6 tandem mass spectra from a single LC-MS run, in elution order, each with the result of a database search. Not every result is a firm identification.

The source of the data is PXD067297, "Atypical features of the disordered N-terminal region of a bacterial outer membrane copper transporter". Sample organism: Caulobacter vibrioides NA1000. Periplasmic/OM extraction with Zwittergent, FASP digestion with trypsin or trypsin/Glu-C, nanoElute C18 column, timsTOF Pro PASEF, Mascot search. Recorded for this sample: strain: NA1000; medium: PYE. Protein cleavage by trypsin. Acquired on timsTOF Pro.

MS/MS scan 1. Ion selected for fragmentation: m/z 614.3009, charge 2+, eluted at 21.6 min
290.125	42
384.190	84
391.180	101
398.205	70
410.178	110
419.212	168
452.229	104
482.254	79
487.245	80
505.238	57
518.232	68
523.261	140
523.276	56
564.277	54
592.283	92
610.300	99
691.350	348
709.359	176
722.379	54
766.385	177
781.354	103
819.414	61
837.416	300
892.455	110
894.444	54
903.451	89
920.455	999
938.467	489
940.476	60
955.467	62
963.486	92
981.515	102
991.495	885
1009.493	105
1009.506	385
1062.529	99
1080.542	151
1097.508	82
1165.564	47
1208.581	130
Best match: NHGTLSVGATAAE
Confidence in the match: 0.99
Chemical formula: C50H82N16O20 | Share of listed intensity explained: 74% | Species: Caulobacter vibrioides
Interpreted peaks:
391.180: y4
410.178: b4
419.212: b9(2+)
523.261: b5
592.283: b6-18
610.300: b6
691.350: b7-18
709.359: b7
766.385: b8
819.414: b9-18
837.416: b9
920.455: b10-18
938.467: b10
981.515: a11
991.495: b11-18
1009.506: b11
1062.529: b12-18
1080.542: b12

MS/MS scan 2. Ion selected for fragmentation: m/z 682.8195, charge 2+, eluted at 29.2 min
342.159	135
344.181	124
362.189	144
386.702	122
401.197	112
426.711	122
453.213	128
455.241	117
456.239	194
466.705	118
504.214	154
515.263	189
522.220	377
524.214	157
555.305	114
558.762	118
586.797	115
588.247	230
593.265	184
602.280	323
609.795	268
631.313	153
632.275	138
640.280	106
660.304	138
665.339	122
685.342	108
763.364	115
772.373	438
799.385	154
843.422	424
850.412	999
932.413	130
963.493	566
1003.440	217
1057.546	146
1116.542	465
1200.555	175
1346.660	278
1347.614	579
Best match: KTDDAAGLAC(cam)LTE
Confidence in the match: 0.80
Interpreted peaks:
344.181: y3-18
362.189: y3
386.702: b8(2+)
504.214: y4-18
522.220: y4
558.762: b11(2+)
593.265: y5
602.280: b6
763.364: y7
772.373: b8
843.422: b9
1003.440: b10
1116.542: b11
1200.555: b12-17

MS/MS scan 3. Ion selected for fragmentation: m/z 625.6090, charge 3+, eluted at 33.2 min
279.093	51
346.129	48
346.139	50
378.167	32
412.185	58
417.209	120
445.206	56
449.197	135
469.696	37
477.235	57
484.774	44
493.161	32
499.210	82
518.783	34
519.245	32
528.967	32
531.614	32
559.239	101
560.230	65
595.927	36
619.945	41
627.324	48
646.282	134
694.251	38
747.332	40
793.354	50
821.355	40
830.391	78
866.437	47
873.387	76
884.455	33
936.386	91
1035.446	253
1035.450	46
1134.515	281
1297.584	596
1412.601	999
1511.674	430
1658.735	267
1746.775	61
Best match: ESFVDYVVDKDEC(cam)NR
Confidence in the match: 0.99
Chemical formula: C79H119N21O30S | Share of listed intensity explained: 69% | Species: Caulobacter vibrioides
Interpreted peaks:
346.139: b3-18
378.167: int(VDY)
445.206: b4-18
449.197: y3
477.235: int(VDYV)
560.230: b5-18
619.945: precursor-17(3+)
747.332: y12-18(2+)
821.355: y6
873.387: y14(2+)
936.386: y7
1035.450: y8
1134.515: y9
1297.584: b11
1412.601: y11
1511.674: y12
1658.735: y13

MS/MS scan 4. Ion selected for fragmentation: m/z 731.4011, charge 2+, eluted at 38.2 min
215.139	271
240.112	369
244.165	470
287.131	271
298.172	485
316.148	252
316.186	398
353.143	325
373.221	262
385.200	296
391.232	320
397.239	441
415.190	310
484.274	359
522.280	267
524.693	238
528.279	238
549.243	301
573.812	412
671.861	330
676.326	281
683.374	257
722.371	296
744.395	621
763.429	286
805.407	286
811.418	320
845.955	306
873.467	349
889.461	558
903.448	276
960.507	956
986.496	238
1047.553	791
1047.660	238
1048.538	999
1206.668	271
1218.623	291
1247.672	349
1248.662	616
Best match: TITVSAQQLQ(deam)FPK
Confidence in the match: 0.75
Alternative assignments: TITVSAQQ(deam)LQFPK 0.15; TITVSAQ(deam)QLQFPK 0.05
Species: Caulobacter vibrioides
Interpreted peaks (top candidate):
215.139: b2
244.165: y2
298.172: b3-18
316.186: b3
373.221: y3-18
391.232: y3
397.239: b4-18
415.190: int(SAQQ)
484.274: b5-18
573.812: y10(2+)
671.861: y12-18(2+)
683.374: b7-18
744.395: y6-17
811.418: b8-18
889.461: y7
960.507: y8
1047.553: y9
1218.623: b11
1247.672: y11

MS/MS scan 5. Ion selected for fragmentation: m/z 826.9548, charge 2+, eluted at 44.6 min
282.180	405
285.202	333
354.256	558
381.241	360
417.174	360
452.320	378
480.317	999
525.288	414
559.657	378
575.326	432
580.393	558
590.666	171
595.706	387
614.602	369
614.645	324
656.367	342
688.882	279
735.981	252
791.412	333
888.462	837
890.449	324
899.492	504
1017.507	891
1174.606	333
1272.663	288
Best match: PALVVVGEPTDMVAVR
Confidence in the match: 0.90
Chemical formula: C73H125N19O22S | Share of listed intensity explained: 39% | Species: Caulobacter vibrioides
Interpreted peaks:
282.180: b3
480.317: b5
575.326: y5
791.412: y7
888.462: y8
1017.507: y9
1272.663: y12

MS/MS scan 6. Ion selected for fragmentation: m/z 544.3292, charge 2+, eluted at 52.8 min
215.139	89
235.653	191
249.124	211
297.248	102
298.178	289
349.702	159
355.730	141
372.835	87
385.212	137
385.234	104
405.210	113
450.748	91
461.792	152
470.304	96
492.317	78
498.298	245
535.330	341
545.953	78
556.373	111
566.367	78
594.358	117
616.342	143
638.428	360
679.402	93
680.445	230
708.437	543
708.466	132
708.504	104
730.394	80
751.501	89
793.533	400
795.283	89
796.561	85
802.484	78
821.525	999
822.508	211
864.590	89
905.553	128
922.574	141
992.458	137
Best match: LRDIPIITF
Confidence in the match: 0.98
Chemical formula: C52H86N12O13 | Share of listed intensity explained: 50% | Species: Caulobacter vibrioides
Interpreted peaks:
215.139: int(IT)
249.124: y2-18
298.178: b5(2+)
385.212: b3
461.792: b8(2+)
470.304: a4
498.298: b4
535.330: precursor-18(2+)
680.445: a6
708.437: b6
821.525: b7
905.553: b8-17
922.574: b8